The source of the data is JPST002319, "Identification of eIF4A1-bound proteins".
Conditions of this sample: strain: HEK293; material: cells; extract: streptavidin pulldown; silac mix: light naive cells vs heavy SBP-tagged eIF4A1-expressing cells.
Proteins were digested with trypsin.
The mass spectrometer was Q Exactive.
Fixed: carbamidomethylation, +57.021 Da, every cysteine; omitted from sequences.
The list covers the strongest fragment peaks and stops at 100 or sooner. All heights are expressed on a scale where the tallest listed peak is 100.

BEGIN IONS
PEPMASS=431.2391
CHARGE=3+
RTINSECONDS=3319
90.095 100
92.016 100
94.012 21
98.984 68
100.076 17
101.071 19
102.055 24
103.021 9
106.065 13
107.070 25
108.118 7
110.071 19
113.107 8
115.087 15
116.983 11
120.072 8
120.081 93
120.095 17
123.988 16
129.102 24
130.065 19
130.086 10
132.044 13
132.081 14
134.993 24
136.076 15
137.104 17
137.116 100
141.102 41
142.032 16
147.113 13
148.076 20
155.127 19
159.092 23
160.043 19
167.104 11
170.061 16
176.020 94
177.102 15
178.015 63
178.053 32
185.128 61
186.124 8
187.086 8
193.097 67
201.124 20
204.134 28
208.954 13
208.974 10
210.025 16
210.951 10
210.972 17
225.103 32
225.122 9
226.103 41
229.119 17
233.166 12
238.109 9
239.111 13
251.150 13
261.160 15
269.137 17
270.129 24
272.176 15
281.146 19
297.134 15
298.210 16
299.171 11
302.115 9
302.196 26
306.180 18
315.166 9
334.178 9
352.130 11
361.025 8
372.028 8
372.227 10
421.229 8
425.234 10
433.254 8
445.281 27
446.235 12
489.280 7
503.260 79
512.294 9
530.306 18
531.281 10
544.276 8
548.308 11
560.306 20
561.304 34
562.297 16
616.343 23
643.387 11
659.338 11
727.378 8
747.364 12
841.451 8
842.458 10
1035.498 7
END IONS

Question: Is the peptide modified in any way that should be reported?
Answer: Yes, this peptide carries a heavy SILAC label on K3 and a heavy SILAC label on R10.

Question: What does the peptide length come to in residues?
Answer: 10 residues in total.

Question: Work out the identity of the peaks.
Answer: y1 at 185.128 | y2 at 299.171 | y3 at 446.235 | y4 at 503.260 | y5 at 616.343 | y7 at 841.451 | y7++ at 421.229 | y8++ at 489.280 | b4 at 548.308 | y6-NH3 at 727.378 | b2-H2O at 297.134 | b4-H2O at 530.306 | b4-NH3 at 531.281 | b5-NH3 at 659.338 | a1 at 101.071 | precursor-H2O+++ at 425.234 | Imm-F at 120.081 | Imm-W at 159.092

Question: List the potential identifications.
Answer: QWK[Label:13C(6)15N(2)]PQLGFNR[Label:13C(6)15N(4)]
Est. probability: 99%